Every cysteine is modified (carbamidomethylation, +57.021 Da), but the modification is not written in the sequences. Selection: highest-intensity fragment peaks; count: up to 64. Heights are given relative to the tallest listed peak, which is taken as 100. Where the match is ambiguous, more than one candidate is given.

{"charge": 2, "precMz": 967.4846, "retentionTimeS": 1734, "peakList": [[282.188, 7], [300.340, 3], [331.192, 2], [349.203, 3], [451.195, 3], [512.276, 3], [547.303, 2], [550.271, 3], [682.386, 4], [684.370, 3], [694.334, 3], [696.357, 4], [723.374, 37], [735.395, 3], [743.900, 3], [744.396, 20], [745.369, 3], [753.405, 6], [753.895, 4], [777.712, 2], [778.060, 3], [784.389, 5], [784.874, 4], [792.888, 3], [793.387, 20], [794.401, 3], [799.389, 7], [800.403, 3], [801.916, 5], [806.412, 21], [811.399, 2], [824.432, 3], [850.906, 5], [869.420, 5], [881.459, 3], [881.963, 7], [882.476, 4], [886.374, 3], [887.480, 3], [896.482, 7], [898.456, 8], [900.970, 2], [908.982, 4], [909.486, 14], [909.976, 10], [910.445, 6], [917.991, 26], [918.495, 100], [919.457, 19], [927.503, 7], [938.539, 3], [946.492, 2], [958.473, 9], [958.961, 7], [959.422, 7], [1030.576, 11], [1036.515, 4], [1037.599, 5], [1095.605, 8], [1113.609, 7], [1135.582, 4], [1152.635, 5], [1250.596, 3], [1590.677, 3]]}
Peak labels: 282.188 -> y2; 512.276 -> y4; 723.374 -> y6; 1036.515 -> y8; 1135.582 -> y9; 1250.596 -> y10; 694.334 -> y11^2; 793.387 -> y13^2; 850.906 -> y14^2; 349.203 -> b3; 547.303 -> b5; 684.370 -> b6; 799.389 -> b7; 898.456 -> b8; 1030.576 -> b9; 806.412 -> y7-H3PO4; 886.374 -> y7-H2O; 938.539 -> y8-H3PO4; 1037.599 -> y9-H3PO4; 1152.635 -> y10-H3PO4; 744.396 -> y13-H3PO4^2; 784.389 -> y13-H2O^2; 784.874 -> y13-NH3^2; 801.916 -> y14-H3PO4^2; 331.192 -> b3-H2O; 1113.609 -> b10-H3PO4; 918.495 -> prec-H3PO4^2; 958.473 -> prec-H2O^2; 958.961 -> prec-NH3^2; 451.195 -> internal-DPTH; 682.386 -> internal-PTHDVK[Label:2H(4)]
ID: TK[Label:2H(4)]DPTHDVK[Label:2H(4)]T[Phospho]PNTETR[Label:13C(6)]
Est. probability: 0.99
Elemental formula: C70[13C]6H119[2H]8N24O32P
Calculated mass: 1932.9489 Da
Bonds covered: 10 of 15
Species: Homo sapiens
Precursor neutral mass: 1932.955 Da
Order taken from the database: T1-K2, P4-T5, P11-N12, T13-E14, T15-R16

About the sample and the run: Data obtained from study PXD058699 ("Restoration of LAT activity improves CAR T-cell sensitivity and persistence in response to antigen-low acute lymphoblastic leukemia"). The origin of the sample is Homo sapiens. Recorded for this sample: strain: Jurkat (CD22BBz CAR clone) co-incubated with NALM6; material: cells; time: 15 min co-incubation; extract: phosphopeptides (TiO2 and Fe-NTA enrichment); fraction: high pH fraction 11. The peptides come from proteins digested with trypsin. Spectra were acquired by HCD fragmentation; the instrument was Q Exactive HF-X.